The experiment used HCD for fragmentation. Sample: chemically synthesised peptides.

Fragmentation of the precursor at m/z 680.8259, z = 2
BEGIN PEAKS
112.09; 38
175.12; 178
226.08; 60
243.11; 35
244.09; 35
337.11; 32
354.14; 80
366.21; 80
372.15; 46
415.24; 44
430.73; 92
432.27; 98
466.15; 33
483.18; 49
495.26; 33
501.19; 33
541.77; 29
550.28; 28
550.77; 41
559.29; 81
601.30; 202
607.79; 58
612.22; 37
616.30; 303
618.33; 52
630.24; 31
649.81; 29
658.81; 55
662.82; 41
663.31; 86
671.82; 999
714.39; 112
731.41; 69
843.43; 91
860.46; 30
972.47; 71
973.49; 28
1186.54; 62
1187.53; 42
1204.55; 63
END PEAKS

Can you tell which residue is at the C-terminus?
R = arginine.

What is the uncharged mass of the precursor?
1359.637 Da; that is (m/z − 1.00728) times 2.

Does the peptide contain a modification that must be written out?
No, there is none to report.

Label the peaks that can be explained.
ion	m/z
y1 +R	175.12
y3 +TR	432.27
y5 +GE	618.33
y6 +L	731.41
y6^2+	366.21
y7 +E	860.46
y7^2+	430.73
y8^2+ +E	495.26
y9^2+ +Q	559.29
y10^2+ +N	616.30
b2 +EN	244.09
b3 +Q	372.15
b4 +E	501.19
b5 +E	630.24
b10	1186.54
y3-NH3	415.24
y5-NH3	601.30
y6-NH3	714.39
y7-NH3	843.43
y8-NH3	972.47
y9-H2O^2+	550.28
y9-NH3^2+	550.77
y10-NH3^2+	607.79
b2-H2O	226.08
b3-H2O	354.14
b4-H2O	483.18
b5-H2O	612.22
precursor-H2O^2+	671.82
int NQ	243.11
imm. R-NH3	112.09

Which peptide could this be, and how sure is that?
ENQEELGETRR
Reliability: 99%
Next best: n/a